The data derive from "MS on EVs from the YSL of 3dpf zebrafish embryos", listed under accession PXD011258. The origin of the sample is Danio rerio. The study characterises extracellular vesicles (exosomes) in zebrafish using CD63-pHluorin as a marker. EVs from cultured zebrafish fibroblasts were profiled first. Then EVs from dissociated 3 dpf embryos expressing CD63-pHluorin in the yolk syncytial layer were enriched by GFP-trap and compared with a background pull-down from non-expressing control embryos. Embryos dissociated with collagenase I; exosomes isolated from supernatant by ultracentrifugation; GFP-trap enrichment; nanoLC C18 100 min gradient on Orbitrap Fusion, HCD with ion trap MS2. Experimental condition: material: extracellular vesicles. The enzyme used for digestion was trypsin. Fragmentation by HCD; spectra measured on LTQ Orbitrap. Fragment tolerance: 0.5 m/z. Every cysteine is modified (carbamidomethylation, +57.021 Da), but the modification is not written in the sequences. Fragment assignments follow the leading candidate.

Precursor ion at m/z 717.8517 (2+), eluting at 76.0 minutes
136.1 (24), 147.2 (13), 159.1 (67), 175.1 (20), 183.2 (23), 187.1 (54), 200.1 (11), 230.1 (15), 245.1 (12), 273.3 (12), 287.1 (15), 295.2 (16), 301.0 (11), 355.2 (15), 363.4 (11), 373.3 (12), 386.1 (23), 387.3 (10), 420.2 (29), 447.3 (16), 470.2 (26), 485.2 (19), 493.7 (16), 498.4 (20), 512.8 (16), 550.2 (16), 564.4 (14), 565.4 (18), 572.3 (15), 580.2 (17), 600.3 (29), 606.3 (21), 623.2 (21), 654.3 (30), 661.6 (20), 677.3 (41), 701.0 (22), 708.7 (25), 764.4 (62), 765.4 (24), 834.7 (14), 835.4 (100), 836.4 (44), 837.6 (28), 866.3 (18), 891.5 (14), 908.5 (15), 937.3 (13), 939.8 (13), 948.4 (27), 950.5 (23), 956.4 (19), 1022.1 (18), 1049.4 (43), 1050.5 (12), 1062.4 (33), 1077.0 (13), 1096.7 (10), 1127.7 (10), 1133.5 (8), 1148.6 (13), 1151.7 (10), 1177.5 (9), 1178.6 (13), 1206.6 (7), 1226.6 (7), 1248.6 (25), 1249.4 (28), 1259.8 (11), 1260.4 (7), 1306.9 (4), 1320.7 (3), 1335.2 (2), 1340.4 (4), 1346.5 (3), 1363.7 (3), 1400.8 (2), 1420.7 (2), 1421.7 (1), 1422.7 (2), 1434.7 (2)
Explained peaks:
835.4 y8
764.4 y7
187.1 b2
836.4 y8+i
677.3 y6
1062.4 y10
654.3 b7-17
600.3 b6
420.2 y4
948.4 y9
470.2 b5-17
708.7 p-18^2
1248.6 y12
765.4 y7+i
606.3 y5
175.1 y1
572.3 a6
230.1 a3
355.2 b4-18
373.3 b4
1177.5 y11
1260.4 b13
Matches:
#1 SVADNLASAWGSTR (confidence 0.99)
Modified residues: none
Molecular formula: C60H95N19O22
Mass error: -0.7 ppm
Species: Danio rerio
Precursor neutral mass: 1433.689 Da